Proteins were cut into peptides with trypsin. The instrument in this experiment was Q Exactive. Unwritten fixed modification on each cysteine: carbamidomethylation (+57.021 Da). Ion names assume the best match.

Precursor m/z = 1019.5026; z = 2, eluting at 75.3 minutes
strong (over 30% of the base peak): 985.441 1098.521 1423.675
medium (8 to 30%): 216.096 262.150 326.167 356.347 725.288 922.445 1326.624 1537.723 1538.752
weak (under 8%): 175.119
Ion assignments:
ion	m/z
y1 +R	175.12
y2 +S	262.15
y6	725.29
y8 +FI	985.44
y9 +L	1098.52
y11 +EV	1326.62
y12 +P	1423.68
y13 +N	1537.72
b9-H2O	922.45
internal SQ	216.10
Matches:
* LATSQNPEVLFITCSDSR | fairly high
Mass error: +3.4 ppm; Bonds covered: 8 of 17; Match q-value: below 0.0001; Order not fixed by the main ion series: L1-Q5, E8-V9, F11-I12, T13-D16